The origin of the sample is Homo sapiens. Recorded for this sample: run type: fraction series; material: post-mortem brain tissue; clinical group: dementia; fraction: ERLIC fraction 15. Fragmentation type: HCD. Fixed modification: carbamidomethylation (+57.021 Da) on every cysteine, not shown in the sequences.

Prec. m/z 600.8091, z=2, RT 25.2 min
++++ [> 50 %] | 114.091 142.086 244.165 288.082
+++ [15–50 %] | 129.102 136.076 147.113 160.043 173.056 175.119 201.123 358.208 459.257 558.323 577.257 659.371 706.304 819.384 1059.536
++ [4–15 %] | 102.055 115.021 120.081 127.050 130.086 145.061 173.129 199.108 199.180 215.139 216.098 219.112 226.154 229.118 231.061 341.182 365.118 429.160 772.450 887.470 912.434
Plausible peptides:
* [Acetyl]-VGDDLTVTNPK | near certain, 99%
Bonds covered: 9 of 10 | Neutral mass: 1199.604 Da
Peak identities: [(114.091, "a1"), (129.102, "y1-H2O"), (130.086, "y1-NH3"), (142.086, "b1"), (145.061, "internal GD-CO"), (147.113, "y1"), (173.056, "internal GD"), (173.129, "internal TV-CO"), (199.108, "b2"), (201.123, "internal TV"), (215.139, "internal LT"), (216.098, "internal TN"), (226.154, "y2-H2O"), (229.118, "internal DL"), (231.061, "internal DD"), (244.165, "y2"), (288.082, "internal GDD"), (341.182, "y3-NH3"), (358.208, "y3"), (429.160, "b4"), (459.257, "y4"), (558.323, "y5"), (659.371, "y6"), (772.450, "y7"), (1059.536, "y10")]